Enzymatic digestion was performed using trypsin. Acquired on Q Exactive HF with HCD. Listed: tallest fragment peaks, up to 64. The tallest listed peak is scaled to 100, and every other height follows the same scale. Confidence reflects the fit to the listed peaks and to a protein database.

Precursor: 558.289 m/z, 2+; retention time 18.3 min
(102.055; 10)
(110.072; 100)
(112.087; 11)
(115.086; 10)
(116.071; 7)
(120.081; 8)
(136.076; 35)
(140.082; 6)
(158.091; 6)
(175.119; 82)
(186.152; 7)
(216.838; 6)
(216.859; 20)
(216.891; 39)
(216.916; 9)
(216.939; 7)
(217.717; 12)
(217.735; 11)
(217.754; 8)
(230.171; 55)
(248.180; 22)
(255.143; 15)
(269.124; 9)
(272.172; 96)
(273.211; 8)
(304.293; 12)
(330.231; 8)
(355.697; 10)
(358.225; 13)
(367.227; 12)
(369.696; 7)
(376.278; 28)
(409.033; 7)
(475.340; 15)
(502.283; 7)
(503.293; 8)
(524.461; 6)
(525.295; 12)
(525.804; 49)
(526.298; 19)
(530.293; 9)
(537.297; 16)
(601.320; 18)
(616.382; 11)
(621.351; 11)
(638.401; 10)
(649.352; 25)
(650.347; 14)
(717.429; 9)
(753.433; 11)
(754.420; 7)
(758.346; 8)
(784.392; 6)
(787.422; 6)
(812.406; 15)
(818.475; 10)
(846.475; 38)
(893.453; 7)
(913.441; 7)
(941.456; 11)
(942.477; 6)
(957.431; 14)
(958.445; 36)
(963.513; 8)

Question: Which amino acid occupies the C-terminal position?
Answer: The residue is arginine (R).

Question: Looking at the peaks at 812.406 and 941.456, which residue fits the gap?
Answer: For a gap of 129.050, the match is glutamate (E), with residue mass 129.043.

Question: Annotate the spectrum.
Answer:
- 175.119: y1
- 230.171: tag ion
- 136.076: immonium Y
- 649.352: b4
- 812.406: b5
- 358.225: b1
- 621.351: a4
- 112.087: immonium R-NH3
- 941.456: b6
- 102.055: immonium E
- 330.231: a1
- 758.346: y6
- 120.081: immonium F
- 502.283: b3
- 158.091: y1-NH3

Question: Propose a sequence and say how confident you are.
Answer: [TMT6plex]-QGSFYER 90%

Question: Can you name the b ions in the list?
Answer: b1, b3, b4, b5 and b6.